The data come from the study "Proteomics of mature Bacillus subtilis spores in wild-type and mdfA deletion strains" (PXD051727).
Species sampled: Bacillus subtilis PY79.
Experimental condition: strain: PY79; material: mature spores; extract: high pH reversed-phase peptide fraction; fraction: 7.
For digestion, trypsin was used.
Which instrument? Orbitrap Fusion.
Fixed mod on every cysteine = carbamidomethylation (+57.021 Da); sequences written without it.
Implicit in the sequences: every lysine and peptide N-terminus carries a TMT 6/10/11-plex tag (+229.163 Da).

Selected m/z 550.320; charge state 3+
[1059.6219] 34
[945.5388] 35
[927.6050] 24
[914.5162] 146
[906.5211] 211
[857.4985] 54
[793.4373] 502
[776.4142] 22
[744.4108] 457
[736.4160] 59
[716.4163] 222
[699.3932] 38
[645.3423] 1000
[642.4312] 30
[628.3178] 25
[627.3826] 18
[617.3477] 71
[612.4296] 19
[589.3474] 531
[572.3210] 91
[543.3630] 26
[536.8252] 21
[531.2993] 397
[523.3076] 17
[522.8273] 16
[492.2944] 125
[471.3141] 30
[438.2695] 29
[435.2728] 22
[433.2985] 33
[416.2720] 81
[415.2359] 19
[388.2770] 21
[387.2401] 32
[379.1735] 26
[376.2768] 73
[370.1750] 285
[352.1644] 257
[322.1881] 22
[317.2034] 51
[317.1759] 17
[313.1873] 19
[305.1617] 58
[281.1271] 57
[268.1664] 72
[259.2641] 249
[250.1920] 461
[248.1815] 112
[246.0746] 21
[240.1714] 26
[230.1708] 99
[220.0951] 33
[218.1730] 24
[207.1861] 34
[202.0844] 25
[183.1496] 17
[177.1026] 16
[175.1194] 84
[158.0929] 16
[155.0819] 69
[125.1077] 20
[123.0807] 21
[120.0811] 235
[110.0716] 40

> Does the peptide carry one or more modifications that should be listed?
No, none to report.

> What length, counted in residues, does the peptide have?
Residue count: 13.

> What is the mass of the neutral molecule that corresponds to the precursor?
(m/z − 1.00728) × 3 = 1647.938 Da.

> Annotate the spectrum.
589.3474 is y5, 793.4373 is y7, 120.0811 is imm F, 906.5211 is y8, 492.2944 is y4, 230.1708 is whole tag, 572.3210 is y5-NH3, 175.1194 is y1, 416.2720 is b2, 268.1664 is int. PGI, 617.3477 is y11(2+), 736.4160 is y6, 305.1617 is y2-NH3, 317.2034 is b1, 322.1881 is y2, 776.4142 is y7-NH3, 435.2728 is y3, 388.2770 is a2, 415.2359 is int. LGFP, 158.0929 is y1-NH3

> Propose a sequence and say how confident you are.
SVNNVLGFPGIFR
Reliability: 90%

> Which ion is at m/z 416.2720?
m/z: 416.2720 | Ion: b2 | Description: the first 2 residues (SV), charge 1+

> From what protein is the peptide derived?
NAD-dependent malic enzyme 1 (mleA, P54572), residues 370 to 382.

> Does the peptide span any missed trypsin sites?
None.